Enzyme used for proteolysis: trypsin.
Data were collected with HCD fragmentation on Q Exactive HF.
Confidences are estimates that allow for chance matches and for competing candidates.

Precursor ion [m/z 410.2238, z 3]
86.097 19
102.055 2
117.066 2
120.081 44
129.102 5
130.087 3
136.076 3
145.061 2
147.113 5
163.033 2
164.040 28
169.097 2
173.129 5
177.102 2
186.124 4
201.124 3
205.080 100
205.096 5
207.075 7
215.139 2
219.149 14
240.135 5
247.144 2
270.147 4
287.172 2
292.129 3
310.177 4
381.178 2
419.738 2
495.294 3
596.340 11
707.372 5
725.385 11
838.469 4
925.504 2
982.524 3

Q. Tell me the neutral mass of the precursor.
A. Applying (m/z − 1.00728) × 3 yields 1227.650 Da.

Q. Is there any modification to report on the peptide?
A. Yes, it is modified: carbamidomethylation on K8.

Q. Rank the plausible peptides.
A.
- VFGSLETK(cam)YK: probable

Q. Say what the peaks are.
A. 147.113 = y_1, 310.177 = y_2, 495.294 = y_3, 596.340 = y_4, 725.385 = y_5, 838.469 = y_6, 419.738 = y_6²⁺, 925.504 = y_7, 982.524 = y_8, 247.144 = b_2, 129.102 = y_1-H2O, 130.087 = y_1-NH3, 707.372 = y_5-H2O, 219.149 = a_2, 117.066 = internal GS-CO, 145.061 = internal GS, 173.129 = internal SL-CO, 177.102 = internal FG-CO, 201.124 = internal SL, 205.096 = internal FG, 287.172 = internal TK(cam), 292.129 = internal FGS, 86.097 = immonium L/I, 102.055 = immonium E, 120.081 = immonium F, 136.076 = immonium Y

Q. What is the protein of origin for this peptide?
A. Voltage-dependent anion-selective channel (porin, Q94920), residues 53 to 62.

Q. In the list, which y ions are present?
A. y1, y2, y3, y4, y5, y6, y7 and y8.